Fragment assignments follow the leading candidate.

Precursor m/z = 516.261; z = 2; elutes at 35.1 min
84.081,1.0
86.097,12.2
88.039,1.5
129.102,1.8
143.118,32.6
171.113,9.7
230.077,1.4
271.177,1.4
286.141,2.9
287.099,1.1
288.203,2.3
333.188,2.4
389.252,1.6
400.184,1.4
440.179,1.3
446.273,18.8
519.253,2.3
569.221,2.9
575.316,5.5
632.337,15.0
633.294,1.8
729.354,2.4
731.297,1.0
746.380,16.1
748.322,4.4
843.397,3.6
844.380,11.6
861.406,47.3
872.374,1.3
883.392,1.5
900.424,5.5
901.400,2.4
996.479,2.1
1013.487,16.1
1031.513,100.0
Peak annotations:
m/z 288.203: y2
m/z 389.252: y3
m/z 446.273: y4
m/z 575.316: y5
m/z 632.337: y6
m/z 746.380: y7
m/z 861.406: y8
m/z 171.113: b2
m/z 286.141: b3
m/z 400.184: b4
m/z 900.424: b9
m/z 271.177: y2-17
m/z 729.354: y7-17
m/z 843.397: y8-18
m/z 844.380: y8-17
m/z 440.179: b5-17
m/z 569.221: b6-17
m/z 883.392: b9-17
m/z 143.118: a2
m/z 1031.513: precursor
m/z 230.077: int(DN)
m/z 287.099: int(DNG)
m/z 86.097: imm L/I
m/z 88.039: imm D
Peptide call: GIDNGEGTRL [99%]
Elemental formula: C41H70N14O17
Monoisotopic mass: 1030.5043 Da
Share of listed intensity explained: 89%
Organism: Homo sapiens
Neutral mass: 1030.507 Da

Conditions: Sample from Homo sapiens. Sample details: run type: fraction series; strain: SK-N-MC expressing HLA-A*02:01; material: cells; health: Ewing sarcoma; treatment: untreated; extract: HLA class I peptides (bb7.2 immunoprecipitation); fraction: 3. Enzyme field: none; sample not digested. Instrument of acquisition: Orbitrap Fusion.